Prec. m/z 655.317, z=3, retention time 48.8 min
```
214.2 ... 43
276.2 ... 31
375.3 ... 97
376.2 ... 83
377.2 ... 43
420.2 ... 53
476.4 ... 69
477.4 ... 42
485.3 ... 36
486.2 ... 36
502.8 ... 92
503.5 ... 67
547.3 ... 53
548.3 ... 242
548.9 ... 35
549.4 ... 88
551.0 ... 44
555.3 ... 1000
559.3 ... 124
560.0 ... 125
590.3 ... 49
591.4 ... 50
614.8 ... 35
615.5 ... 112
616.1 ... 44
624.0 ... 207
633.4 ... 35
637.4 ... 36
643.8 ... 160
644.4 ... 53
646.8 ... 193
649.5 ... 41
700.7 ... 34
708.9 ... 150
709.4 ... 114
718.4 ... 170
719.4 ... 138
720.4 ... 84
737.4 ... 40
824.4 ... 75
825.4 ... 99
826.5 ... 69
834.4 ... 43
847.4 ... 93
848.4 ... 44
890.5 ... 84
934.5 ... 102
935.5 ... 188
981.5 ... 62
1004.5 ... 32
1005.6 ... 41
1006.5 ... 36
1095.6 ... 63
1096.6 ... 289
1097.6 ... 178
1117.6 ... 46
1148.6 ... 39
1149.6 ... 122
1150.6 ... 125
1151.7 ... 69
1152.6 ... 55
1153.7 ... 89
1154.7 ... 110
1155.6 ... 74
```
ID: (+304.21)-GGGGGQDNGLEGLGNDSR
Chance of being right: 90%
Calculated monoisotopic mass: 1962.9316 Da; Cleavages seen: 6 of 17
Peak assignments:
548.3 y5
847.4 y8
476.4 b3
590.3 b5
1004.5 b9
502.8 b9^2
1117.6 b10
559.3 b10^2
708.9 b13^2
737.4 b14^2
624.0 y12^2 or b11^2
718.4 y7 or b6
649.5 parent-H2O^3
848.4 y8 13C

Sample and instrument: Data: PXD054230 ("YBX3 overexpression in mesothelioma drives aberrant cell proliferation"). The sample is from Homo sapiens. Peptides were generated by digestion with trypsin. Recorded with CID fragmentation (instrument: Orbitrap Fusion Lumos). Fragments were measured at unit resolution, so match them within 0.5 m/z.